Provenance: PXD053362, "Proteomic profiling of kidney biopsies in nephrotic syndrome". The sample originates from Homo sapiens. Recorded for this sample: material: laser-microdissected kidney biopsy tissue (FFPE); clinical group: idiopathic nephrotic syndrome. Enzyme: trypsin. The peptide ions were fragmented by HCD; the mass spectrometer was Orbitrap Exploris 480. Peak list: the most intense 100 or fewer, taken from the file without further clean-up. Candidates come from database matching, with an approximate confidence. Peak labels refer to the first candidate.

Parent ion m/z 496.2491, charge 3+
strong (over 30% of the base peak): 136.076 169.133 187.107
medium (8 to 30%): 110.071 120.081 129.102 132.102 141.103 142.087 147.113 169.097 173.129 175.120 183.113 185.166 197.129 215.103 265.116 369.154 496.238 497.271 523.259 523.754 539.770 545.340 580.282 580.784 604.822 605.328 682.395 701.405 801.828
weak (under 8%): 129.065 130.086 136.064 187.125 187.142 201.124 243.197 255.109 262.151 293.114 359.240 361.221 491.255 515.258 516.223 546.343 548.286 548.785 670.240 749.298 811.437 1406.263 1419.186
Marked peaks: 187.11 a_2, 110.07 Imm-H, 215.10 b_2, 523.26 y_9++, 580.28 y_10++, 175.12 y_1, 682.40 y_6, 580.78 y_10++ M+1, 545.34 y_5, 361.22 y_3, 811.44 y_7, 262.15 y_2, 546.34 y_5 M+1
Peptide call: DVINSM[+15.9949]EHAIVSR [0.99]
Formula: C61H103N19O22S
Calculated monoisotopic mass: 1485.7246 Da
Intensity explained: 34%
Backbone bonds with an ion: 9 of 12
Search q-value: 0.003
Species: Homo sapiens
Observed mass: 1485.725 Da